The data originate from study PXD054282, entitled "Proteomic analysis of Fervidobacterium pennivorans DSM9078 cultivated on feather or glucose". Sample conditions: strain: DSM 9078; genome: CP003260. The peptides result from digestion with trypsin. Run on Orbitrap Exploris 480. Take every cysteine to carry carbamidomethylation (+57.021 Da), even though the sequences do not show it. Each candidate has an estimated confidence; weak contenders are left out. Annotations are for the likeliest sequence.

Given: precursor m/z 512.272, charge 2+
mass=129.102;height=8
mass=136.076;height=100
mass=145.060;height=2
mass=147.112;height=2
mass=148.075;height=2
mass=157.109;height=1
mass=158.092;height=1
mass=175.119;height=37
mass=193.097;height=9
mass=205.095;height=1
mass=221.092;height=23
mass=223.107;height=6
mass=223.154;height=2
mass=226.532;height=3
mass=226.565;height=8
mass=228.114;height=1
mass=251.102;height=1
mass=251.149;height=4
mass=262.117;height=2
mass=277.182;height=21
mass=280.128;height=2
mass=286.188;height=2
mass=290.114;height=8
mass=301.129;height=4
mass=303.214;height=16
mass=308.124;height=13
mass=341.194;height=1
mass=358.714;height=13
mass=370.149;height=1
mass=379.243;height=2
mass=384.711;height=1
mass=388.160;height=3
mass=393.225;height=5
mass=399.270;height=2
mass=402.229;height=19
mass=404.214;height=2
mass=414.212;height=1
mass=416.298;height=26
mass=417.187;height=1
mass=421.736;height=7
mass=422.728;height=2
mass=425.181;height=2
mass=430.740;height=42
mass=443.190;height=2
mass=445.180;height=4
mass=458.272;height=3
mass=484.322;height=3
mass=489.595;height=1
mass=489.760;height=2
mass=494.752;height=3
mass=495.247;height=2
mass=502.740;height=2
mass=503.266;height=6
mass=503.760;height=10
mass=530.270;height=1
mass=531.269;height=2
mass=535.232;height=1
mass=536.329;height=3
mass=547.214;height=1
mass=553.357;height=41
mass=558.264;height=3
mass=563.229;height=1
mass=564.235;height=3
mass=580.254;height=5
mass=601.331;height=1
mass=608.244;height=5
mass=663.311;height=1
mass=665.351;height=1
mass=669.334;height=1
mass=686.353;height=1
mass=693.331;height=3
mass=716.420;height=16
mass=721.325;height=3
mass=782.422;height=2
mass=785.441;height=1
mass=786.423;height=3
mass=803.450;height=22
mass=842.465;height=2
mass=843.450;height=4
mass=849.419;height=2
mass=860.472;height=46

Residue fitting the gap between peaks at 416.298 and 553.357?
Difference 137.059, in line with histidine (H) (residue mass 137.059).

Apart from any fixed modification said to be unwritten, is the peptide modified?
No modification to report.

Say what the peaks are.
y1 +R 175.12
y2 +K 303.21
y3 +L 416.30
y4 +H 553.36
y4^2 277.18
y5 +Y 716.42
y5^2 358.71
y6 +S 803.45
y6^2 402.23
y7 +G 860.47
y7^2 430.74
b2 +YG 221.09
b3 +S 308.12
b5 +YH 608.24
b6 +L 721.33
b7 +K 849.42
y1-H2O 157.11
y1-NH3 158.09
y2-NH3 286.19
y3-NH3 399.27
y4-NH3 536.33
y6-H2O 785.44
y6-NH3 786.42
y6-H2O^2 393.23
y7-H2O 842.47
y7-NH3 843.45
y7-H2O^2 421.74
b3-H2O 290.11
a2 193.10
a3 280.13
a5 580.25
a6 693.33
p-H2O^2 503.27
p-NH3^2 503.76
internal GS 145.06
internal SY-CO 223.11
internal HL-CO 223.15
internal SY 251.10
internal HL 251.15
internal YH 301.13
internal SYH-H2O 370.15
internal HLK 379.24
internal SYH 388.16
internal YHL 414.21
internal GSYH 445.18
Y immonium 136.08

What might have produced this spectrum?
1) YGSYHLKR - 99%

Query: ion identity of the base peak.
mz=136.076; ion=Y immonium; description=the immonium ion of tyrosine

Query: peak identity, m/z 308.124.
The ion at m/z 308.124 is b3, corresponding to the first 3 residues (YGS), charge 1+.